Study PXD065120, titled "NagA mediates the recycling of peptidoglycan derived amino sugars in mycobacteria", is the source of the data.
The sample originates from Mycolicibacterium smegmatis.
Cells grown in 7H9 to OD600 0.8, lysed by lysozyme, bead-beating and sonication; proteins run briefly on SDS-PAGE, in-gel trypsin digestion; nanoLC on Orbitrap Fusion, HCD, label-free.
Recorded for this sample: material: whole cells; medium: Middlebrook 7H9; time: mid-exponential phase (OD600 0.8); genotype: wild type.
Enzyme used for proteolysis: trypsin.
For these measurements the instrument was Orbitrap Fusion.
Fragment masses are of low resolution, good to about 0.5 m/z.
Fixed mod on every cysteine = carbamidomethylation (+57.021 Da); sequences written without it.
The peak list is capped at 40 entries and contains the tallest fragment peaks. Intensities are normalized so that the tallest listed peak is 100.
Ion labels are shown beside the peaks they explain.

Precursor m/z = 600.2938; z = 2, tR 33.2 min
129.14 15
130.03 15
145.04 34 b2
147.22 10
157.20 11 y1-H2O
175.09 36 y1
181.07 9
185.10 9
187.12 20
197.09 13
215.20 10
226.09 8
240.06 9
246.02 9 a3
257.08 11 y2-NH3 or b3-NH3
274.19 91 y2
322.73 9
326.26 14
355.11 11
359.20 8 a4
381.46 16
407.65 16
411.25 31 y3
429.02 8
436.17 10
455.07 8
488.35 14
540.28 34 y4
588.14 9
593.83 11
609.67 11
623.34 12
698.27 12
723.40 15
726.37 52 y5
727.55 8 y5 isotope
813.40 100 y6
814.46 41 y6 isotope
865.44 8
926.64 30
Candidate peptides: {"SGEISWEHVR": "99%"}
Elemental formula: C52H78N16O17 | Calculated monoisotopic mass: 1198.5731 Da | Error: -0.0 ppm | Protein's organism: Mycolicibacterium smegmatis | Precursor neutral mass: 1198.573 Da | Residues whose order the peaks leave open: S1-G2, E3-I4